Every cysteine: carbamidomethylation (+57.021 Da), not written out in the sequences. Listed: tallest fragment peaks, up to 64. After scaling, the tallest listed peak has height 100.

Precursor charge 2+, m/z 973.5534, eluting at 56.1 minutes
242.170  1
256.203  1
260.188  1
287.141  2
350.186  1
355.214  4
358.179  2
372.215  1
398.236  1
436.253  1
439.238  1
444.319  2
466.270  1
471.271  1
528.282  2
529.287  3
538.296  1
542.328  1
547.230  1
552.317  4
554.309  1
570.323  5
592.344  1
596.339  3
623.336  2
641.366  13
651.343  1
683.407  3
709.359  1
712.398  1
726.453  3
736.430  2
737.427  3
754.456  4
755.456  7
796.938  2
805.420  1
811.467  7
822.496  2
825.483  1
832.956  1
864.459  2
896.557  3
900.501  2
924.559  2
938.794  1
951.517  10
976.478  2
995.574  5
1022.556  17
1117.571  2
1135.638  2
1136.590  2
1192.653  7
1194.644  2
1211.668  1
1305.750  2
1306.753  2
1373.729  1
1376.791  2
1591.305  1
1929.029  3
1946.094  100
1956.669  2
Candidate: IGIASQALGIASGAYELALK 0.90
Formula: C88H148N22O27 | Precursor error: +2.0 ppm | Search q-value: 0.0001 | Precursor neutral mass: 1945.092 Da
Ion assignments:
- a3, 256.20
- y4, 444.32
- a6, 542.33
- b6-H2O, 552.32
- b6, 570.32
- b7, 641.37
- a8, 726.45
- y6, 736.43
- b8-NH3, 737.43
- b8, 754.46
- b9, 811.47
- a10, 896.56
- b10, 924.56
- y9, 951.52
- b11, 995.57
- y10, 1022.56
- y11, 1135.64
- y12, 1192.65
- y13, 1305.75
- y13 isotope, 1306.75
- b15, 1373.73
- y14, 1376.79
- prec, 1946.09

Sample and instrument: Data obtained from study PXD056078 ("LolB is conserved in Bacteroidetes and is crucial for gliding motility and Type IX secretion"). The sample analysed here came from Flavobacterium johnsoniae. The sample was digested using trypsin. The spectra were recorded on timsTOF Pro.